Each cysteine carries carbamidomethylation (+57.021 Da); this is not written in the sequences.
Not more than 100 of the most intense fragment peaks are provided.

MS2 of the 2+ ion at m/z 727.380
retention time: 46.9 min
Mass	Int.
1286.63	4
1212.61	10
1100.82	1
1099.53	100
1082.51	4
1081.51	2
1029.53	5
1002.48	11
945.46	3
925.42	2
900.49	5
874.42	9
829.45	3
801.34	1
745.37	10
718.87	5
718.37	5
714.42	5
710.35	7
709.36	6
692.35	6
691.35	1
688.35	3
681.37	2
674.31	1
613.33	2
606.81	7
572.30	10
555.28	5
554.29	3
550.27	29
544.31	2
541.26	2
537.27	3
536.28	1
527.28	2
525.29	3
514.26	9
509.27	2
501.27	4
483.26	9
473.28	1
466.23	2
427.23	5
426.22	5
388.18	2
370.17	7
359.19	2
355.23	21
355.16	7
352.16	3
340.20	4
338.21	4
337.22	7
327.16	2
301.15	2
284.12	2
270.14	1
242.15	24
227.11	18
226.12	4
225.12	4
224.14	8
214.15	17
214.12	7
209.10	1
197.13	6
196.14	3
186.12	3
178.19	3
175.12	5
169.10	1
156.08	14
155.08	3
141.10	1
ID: QLLPGAEGYVGGHR, almost certain, 99%
PTMs: none
Molecular formula: C64H100N20O19
Theoretical neutral mass: 1452.7474 Da
Intensity explained: 63%
Cleavages seen: 10 of 13
Source protein: Testis-expressed protein 2 (TEX2, Q8IWB9)
Precursor neutral mass: 1452.745 Da
Residues the ladder does not order: Q1-L2, G11-H13
Ion assignments: int PG = 155.08; y1 = 175.12; int VGG = 214.12; a2 = 214.15; b2-18 = 224.14; b2-17 = 225.12; int PGA = 226.12; b2 = 242.15; b3-18 = 337.22; b3-17 = 338.21; int PGAE = 355.16; b3 = 355.23; y4 = 426.22; y5 = 525.29; y11-18^2 = 541.26; y11^2 = 550.27; y12^2 = 606.81; y6 = 688.35; precursor-18^2 = 718.37; precursor-17^2 = 718.87; y7 = 745.37; y8 = 874.42; y9 = 945.46; y10 = 1002.48; y11-18 = 1081.51; y11-17 = 1082.51; y11 = 1099.53; y12 = 1212.61

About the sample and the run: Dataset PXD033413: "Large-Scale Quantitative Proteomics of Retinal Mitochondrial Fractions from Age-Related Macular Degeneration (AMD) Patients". Sample source (organism): Homo sapiens. Conditions of this sample: material: retinal pigment epithelium, organelle-enriched fraction; clinical group: no AMD (Minnesota Grading System stage 1). Digestion protease: trypsin. Instrument: Orbitrap Fusion Lumos.